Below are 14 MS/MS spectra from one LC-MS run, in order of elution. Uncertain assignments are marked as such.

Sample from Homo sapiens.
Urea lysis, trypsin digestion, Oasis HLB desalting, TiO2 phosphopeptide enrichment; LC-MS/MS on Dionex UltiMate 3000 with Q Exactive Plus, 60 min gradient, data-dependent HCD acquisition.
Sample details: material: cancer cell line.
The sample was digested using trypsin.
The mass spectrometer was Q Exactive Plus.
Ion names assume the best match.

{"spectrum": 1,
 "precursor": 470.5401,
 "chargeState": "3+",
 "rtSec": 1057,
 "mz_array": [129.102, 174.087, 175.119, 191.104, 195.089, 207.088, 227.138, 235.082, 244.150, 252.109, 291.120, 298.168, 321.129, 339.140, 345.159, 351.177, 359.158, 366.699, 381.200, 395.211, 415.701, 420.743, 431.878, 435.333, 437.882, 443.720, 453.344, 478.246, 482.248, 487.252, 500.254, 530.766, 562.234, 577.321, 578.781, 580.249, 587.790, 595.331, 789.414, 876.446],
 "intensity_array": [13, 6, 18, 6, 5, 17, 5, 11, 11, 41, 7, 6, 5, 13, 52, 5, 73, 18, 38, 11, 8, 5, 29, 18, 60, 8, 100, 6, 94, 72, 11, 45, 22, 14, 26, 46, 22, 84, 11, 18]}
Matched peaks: 175.119: y1 +R, 252.109: b2 +HN, 339.140: b3 +S, 580.249: b6 +PSG, 359.158: b7^2 +H, 415.701: b8^2 +L, 381.200: y3-98, 191.104: y3-98^2, 482.248: y4-98, 595.331: y5-98, 298.168: y5-98^2, 366.699: y6-98^2, 789.414: y7-98, 395.211: y7-98^2, 876.446: y8-98, 487.252: y9-98^2, 530.766: y10-98^2, 587.790: y11-98^2, 235.082: b2-17, 321.129: b3-18, 562.234: b6-18, 437.882: parent-98^3, 195.089: GH internal
Candidate: HNSPSGHLTHS(ph)R (prob. 0.95)
Theoretical neutral mass: 1408.5997 Da | Matched intensity: 69%

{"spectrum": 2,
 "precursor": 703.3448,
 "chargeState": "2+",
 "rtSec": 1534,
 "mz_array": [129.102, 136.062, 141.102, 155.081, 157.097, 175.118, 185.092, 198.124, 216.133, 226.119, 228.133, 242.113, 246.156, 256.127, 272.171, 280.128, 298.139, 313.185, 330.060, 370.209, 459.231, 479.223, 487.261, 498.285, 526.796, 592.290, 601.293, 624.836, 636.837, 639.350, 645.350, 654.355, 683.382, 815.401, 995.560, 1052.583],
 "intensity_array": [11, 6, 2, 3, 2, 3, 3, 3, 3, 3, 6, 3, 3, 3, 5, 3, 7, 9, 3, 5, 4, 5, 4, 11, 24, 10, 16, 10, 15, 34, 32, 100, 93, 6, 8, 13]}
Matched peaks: 175.118: y1 +R, 272.171: y2 +P, 487.261: y4 +SQ, 683.382: y6 +PV, 995.560: y9 +PSK, 498.285: y9^2, 1052.583: y10 +G, 526.796: y10^2, 256.127: b3-98, 654.355: parent-98^2, 129.102: VG-28 internal, 155.081: GP internal, 157.097: VG internal, 185.092: PS internal, 198.124: QP-28 internal, 216.133: SK internal, 226.119: QP internal, 242.113: GPS internal, 313.185: PSK internal, 370.209: GPSK internal
Candidate: S(ph)SVGPSKPVSQPR (prob. 0.80); alternatively SS(ph)VGPSKPVSQPR (prob. 0.20)
These differ only in where the modification sits.

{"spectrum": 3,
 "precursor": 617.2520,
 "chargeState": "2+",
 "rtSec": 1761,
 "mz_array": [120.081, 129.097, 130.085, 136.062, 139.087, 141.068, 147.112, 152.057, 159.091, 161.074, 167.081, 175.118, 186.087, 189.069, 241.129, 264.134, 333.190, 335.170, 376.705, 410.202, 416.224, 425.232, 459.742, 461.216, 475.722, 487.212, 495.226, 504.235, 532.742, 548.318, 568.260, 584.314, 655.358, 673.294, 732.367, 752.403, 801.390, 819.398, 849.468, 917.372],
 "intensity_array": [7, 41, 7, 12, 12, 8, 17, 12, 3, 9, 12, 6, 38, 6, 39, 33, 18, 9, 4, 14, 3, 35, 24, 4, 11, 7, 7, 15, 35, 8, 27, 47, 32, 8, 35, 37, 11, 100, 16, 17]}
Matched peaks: 147.112: y1 +K, 333.190: y2 +W, 548.318: y4 +SK, 917.372: y7 +SDS(ph), 186.087: b3 +AGG, 130.085: y1-17, 732.367: y6-98, 819.398: y7-98, 410.202: y7-98^2, 475.722: y8-98^2, 504.235: y9-98^2, 532.742: y10-98^2, 568.260: parent-98^2, 161.074: GM-28 internal, 189.069: GM internal, 159.091: Imm-W
Candidate: AGGMSDS(ph)SKWK (prob. 0.90); alternatively AGGMS(ph)DSSKWK (prob. 0.05)
These differ only in where the modification sits.
Theoretical neutral mass: 1232.4897 Da | Matched intensity: 46%

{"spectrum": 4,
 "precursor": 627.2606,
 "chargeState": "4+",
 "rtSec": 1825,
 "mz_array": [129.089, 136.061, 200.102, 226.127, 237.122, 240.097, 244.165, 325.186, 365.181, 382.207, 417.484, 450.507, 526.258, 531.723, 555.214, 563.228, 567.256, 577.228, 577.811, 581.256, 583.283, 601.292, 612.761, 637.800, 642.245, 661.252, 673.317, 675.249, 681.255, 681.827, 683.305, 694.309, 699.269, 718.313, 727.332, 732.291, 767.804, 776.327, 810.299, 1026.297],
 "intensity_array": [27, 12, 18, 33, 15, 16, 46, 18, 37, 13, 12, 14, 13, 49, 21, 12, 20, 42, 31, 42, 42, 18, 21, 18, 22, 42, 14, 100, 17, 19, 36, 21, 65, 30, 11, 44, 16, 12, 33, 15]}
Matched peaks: 244.165: y2 +PK, 555.214: y5 +GSS(ph), 642.245: y6 +S, 699.269: y7 +G, 776.327: b13^2, 601.292: y7-98, 681.255: y7-18, 810.299: y8-17, 365.181: y8-98^2, 240.097: b2-18, 1026.297: b8-17, 675.249: b11-18^2, 732.291: b12-17^2, 727.332: b13-98^2, 767.804: b13-17^2, 200.102: AQ internal, 325.186: PQV internal
Candidate: QESC(cam)S(ph)PHHPQVLAQQGSGSS(ph)PK (prob. 0.70); alternatively QES(ph)C(cam)SPHHPQVLAQQGSGSS(ph)PK (prob. 0.10); alternatively QESC(cam)S(ph)PHHPQVLAQQGSGS(ph)SPK (prob. 0.05)
These differ only in where the modification sits.

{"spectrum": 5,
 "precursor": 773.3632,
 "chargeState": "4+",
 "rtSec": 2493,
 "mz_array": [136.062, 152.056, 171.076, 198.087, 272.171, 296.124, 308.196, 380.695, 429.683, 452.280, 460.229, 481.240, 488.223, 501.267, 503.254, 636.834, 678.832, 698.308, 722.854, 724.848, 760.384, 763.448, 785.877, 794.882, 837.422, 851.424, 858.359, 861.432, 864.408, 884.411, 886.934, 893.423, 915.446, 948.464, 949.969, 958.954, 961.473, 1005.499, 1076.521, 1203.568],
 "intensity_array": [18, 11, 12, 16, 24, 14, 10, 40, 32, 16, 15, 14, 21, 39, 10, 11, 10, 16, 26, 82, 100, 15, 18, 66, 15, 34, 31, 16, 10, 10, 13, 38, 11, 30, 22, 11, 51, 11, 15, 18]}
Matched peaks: 272.171: y2 +PR, 858.359: y8, 429.683: y8^2, 958.954: b19^2, 760.384: y8-98, 380.695: y8-98^2, 861.432: y9-98, 948.464: y10-98, 1076.521: y11-98, 724.848: y15-98^2, 886.934: y19-98^2, 198.087: b2-18, 296.124: b3-17, 1203.568: b11-17, 678.832: b13-18^2, 893.423: b18-18^2, 949.969: b19-18^2, 308.196: PPL internal, 698.308: PGREEE internal
Candidate: QSPPLPGREEEPGLGDSGIQSTPGS(ph)GHAPR (prob. 0.60)

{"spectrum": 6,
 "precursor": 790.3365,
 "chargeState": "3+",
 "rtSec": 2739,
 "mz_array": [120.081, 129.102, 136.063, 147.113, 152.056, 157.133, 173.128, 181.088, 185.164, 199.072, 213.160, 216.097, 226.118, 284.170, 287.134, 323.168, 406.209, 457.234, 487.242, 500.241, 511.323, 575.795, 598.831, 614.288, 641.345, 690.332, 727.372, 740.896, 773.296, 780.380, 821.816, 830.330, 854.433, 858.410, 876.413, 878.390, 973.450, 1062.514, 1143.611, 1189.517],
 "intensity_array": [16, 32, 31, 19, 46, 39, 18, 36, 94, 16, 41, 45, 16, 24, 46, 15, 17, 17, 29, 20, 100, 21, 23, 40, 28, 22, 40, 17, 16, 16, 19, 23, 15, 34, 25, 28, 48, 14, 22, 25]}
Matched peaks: 147.113: y1 +K, 284.170: y2 +H, 500.241: y4 +SE, 614.288: y5 +N, 727.372: y6 +L, 858.410: y7 +M, 973.450: y8 +D, 1189.517: y10 +SE, 213.160: b2 +VL, 129.102: y1-18, 773.296: y14-98^2, 830.330: y15-98^2, 185.164: a2, 287.134: SQA internal
Candidate: VLSQALNGDS(ph)DSEDMLNSEHK (prob. 0.90); alternatively VLSQALNGDSDS(ph)EDMLNSEHK (prob. 0.05)
These differ only in where the modification sits.
Theoretical neutral mass: 2367.9890 Da | Matched intensity: 42%

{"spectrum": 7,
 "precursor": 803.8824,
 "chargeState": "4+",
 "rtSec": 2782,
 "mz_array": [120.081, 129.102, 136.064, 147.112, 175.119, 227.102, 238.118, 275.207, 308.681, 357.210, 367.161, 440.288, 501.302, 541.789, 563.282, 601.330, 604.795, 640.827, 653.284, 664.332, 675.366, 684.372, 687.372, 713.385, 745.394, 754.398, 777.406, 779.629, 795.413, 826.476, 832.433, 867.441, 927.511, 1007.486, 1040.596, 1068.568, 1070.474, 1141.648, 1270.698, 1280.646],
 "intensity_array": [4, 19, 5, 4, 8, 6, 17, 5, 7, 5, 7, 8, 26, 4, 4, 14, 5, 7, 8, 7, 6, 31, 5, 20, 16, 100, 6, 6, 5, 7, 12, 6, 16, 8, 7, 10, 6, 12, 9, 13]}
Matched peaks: 175.119: y1 +R, 601.330: y5, 1068.568: y10, 1280.646: y12 +PD, 640.827: y12^2, 832.433: y16^2, 1070.474: b10
Candidate: (pyro)-QGRPSPTS(ph)PVKPSS(ph)PASKPDGPAELPLTDR (prob. 0.20); alternatively (pyro)-QGRPS(ph)PTSPVKPSS(ph)PASKPDGPAELPLTDR (prob. 0.20); alternatively (pyro)-QGRPS(ph)PTS(ph)PVKPSSPASKPDGPAELPLTDR (prob. 0.05)
These differ only in where the modification sits.

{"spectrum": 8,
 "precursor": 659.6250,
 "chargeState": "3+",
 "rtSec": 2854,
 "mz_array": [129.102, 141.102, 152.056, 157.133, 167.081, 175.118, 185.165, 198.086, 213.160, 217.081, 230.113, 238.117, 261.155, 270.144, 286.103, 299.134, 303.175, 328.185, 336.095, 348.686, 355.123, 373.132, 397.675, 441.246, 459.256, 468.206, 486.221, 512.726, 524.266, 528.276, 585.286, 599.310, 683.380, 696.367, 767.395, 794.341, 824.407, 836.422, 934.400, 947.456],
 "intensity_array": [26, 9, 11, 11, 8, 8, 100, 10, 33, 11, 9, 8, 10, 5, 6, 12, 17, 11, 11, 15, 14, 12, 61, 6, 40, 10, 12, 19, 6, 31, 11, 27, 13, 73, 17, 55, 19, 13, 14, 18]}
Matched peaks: 261.155: y2 +NK, 459.256: y4 +PT, 794.341: y7 +PAS(ph), 397.675: y7^2, 213.160: b2 +VL, 328.185: b3 +D, 129.102: y1-18, 441.246: y4-18, 528.276: y5-98, 599.310: y6-98, 696.367: y7-98, 348.686: y7-98^2, 934.400: y9-98, 585.286: b6-18, 185.165: a2, 217.081: DT internal, 230.113: TQ internal, 336.095: S(ph)AP internal
Candidate: VLDTSSLTQS(ph)APAS(ph)PTNK (prob. 0.35); alternatively VLDTSSLT(ph)QSAPAS(ph)PTNK (prob. 0.25); alternatively VLDTSS(ph)LTQSAPAS(ph)PTNK (prob. 0.15); alternatively VLDTS(ph)SLTQSAPAS(ph)PTNK (prob. 0.10)
These differ only in where the modification sits.

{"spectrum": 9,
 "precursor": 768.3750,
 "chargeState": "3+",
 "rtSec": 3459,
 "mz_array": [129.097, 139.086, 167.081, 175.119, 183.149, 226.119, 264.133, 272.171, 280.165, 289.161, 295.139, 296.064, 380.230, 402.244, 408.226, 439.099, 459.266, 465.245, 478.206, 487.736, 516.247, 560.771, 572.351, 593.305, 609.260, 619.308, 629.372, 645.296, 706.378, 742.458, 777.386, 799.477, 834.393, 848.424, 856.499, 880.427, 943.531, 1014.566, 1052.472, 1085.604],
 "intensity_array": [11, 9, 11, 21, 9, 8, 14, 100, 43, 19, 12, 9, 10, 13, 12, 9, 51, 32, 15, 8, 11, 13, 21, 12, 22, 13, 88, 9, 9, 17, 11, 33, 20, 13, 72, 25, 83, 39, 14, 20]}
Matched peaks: 175.119: y1 +R, 289.161: y3 +GG, 402.244: y4 +L, 459.266: y5 +G, 572.351: y6 +L, 629.372: y7 +G, 742.458: y8 +L, 799.477: y9 +G, 856.499: y10 +G, 943.531: y11 +S, 1014.566: y12 +A, 1085.604: y13 +A, 296.064: b3 +GAS(ph), 295.139: b4-98, 408.226: b5-98, 465.245: b6-98, 777.386: b10-98, 848.424: b11-98
Candidate: GAS(ph)PLGPGSAAGSGAAASGGLGLGLGGR (prob. 0.95)
Theoretical neutral mass: 2302.1067 Da | Matched intensity: 59%

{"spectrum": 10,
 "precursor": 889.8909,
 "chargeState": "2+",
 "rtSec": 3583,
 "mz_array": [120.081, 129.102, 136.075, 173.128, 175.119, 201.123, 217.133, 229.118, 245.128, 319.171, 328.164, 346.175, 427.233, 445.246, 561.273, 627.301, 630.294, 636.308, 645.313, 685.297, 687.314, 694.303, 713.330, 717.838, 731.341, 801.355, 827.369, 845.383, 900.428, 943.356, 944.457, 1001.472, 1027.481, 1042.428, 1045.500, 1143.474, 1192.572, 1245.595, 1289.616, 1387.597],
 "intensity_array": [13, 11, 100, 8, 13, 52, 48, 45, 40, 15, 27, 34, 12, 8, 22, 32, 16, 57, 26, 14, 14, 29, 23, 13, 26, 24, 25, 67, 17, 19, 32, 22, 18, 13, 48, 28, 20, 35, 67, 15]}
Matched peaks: 175.119: y1 +R, 319.171: y3 +GS, 561.273: y5 +NQ, 943.356: y8 +NTS(ph), 1042.428: y9 +V, 1143.474: y10 +T, 1387.597: y12 +PF, 694.303: y12^2, 229.118: b2 +DL, 636.308: b5 +YPF, 630.294: y6-98, 731.341: y7-98, 845.383: y8-98, 944.457: y9-98, 1045.500: y10-98, 1192.572: y11-98, 1289.616: y12-98, 645.313: y12-98^2, 685.297: y12-18^2, 201.123: a2, 217.133: PF-28 internal, 245.128: PF internal, 328.164: PFT-18 internal, 346.175: PFT internal, 445.246: PFTV internal, 120.081: Imm-F, 136.075: Imm-Y
Candidate: DLYPFTVNTS(ph)NQGSR (prob. 0.95)
Theoretical neutral mass: 1777.7672 Da | Matched intensity: 78%

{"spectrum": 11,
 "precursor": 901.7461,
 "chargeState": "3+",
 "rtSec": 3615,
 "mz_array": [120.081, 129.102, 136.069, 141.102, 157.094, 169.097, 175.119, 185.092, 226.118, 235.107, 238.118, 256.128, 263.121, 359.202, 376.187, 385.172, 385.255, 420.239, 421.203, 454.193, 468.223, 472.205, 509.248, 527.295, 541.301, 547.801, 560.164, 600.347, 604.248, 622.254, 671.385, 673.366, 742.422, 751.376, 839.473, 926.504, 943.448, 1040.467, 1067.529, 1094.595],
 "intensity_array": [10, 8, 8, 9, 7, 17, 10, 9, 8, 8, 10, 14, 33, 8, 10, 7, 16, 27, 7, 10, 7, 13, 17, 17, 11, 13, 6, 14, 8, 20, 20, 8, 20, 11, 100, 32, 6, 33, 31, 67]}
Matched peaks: 175.119: y1 +R, 385.255: y3 +PL, 600.347: y5 +SQ, 671.385: y6 +A, 742.422: y7 +A, 839.473: y8 +P, 420.239: y8^2, 926.504: y9 +S, 1094.595: y11 +PA, 547.801: y11^2, 1067.529: y20^2, 385.172: b4-18, 472.205: b5-98, 141.102: PA-28 internal, 169.097: PA internal, 185.092: SP internal, 226.118: QP internal, 238.118: PAS-18 internal, 256.128: PAS internal, 509.248: PPWQ internal, 751.376: PPWQLE internal
Candidate: STVDS(ph)PPWQLESSDPASPAASQPLR (prob. 0.35); alternatively S(ph)TVDSPPWQLESSDPASPAASQPLR (prob. 0.30); alternatively ST(ph)VDSPPWQLESSDPASPAASQPLR (prob. 0.20)
These differ only in where the modification sits.

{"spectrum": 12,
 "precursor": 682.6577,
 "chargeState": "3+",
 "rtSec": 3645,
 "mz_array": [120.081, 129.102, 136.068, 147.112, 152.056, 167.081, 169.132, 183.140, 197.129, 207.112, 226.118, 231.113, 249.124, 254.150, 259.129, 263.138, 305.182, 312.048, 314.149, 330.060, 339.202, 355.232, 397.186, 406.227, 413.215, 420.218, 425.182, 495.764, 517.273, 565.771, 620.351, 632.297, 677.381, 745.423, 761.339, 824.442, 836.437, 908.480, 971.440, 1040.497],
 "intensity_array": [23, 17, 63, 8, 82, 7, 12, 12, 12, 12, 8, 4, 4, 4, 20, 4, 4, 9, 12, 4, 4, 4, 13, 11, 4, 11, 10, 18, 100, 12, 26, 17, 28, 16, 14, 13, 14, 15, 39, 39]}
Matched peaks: 420.218: y4, 517.273: y5 +P, 632.297: y6 +D, 761.339: y7 +E, 745.423: b6, 908.480: b7 +Y, 1040.497: y10-98, 226.118: b2-18, 339.202: b3-18, 355.232: LLQ internal, 120.081: Imm-F
Candidate: DKLLQFYPS(ph)LEDPASSR (prob. 0.90)
Theoretical neutral mass: 2044.9507 Da | Matched intensity: 34%

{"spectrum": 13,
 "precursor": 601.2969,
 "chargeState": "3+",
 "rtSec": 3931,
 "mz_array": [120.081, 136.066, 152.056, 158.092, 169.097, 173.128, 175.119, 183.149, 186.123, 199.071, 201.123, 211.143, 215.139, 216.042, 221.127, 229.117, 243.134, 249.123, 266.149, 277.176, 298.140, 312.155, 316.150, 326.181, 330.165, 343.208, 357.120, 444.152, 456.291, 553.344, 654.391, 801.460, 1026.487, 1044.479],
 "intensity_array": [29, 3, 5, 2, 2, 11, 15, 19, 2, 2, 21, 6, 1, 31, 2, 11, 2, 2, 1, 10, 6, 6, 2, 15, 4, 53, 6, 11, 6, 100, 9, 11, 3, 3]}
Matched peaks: 175.119: y1 +R, 343.208: y3 +PA, 456.291: y4 +I, 553.344: y5 +P, 277.176: y5^2, 654.391: y6 +T, 801.460: y7 +F, 1044.479: y8 +Y(ph), 229.117: b2 +VE, 316.150: b3 +S, 158.092: y1-17, 326.181: y3-17, 1026.487: y8-18, 298.140: b3-18, 201.123: a2, 169.097: PA internal, 183.149: PI-28 internal, 211.143: PI internal, 215.139: LE-28 internal, 221.127: FT-28 internal, 243.134: LE internal, 249.123: FT internal, 312.155: ESL-18 internal, 330.165: ESL internal, 357.120: LY(ph) internal, 444.152: SLY(ph) internal, 120.081: Imm-F, 216.042: Imm-Y(ph)
Candidate: VESLESLY(ph)FTPIPAR (prob. 0.80); alternatively VESLES(ph)LYFTPIPAR (prob. 0.15)
These differ only in where the modification sits.

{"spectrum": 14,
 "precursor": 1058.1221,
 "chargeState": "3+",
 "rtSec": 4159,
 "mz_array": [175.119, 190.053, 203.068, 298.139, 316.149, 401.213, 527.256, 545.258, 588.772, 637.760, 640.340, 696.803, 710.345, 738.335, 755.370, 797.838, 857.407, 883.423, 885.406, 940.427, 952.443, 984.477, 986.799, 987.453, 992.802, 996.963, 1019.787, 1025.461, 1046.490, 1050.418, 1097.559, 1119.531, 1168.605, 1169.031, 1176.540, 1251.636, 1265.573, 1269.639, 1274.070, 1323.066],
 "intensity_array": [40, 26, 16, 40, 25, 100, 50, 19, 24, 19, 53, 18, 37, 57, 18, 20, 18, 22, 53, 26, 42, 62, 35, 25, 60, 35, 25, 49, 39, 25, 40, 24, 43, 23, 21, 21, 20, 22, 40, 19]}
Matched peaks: 175.119: y1 +R, 401.213: y3 +PE, 203.068: b2 +DS, 316.149: b3 +L, 738.335: b7, 885.406: b8 +F, 984.477: b9 +V, 1097.559: b10 +L, 1168.605: b11 +A, 1269.639: b12 +T, 527.256: y5-98, 640.340: y6-98, 755.370: y7-98, 883.423: y8-98, 1050.418: y9-98, 637.760: y11-98^2, 298.139: b3-18, 1251.636: b12-18, 1169.031: b22-98^2, 710.345: a7, 857.407: a8, 1025.461: parent-98^3
Candidate: DSLLDGHFVLATLSDTDSHS(ph)QDLGS(ph)PER (prob. 0.80); alternatively DSLLDGHFVLATLSDTDS(ph)HSQDLGS(ph)PER (prob. 0.15)
These differ only in where the modification sits.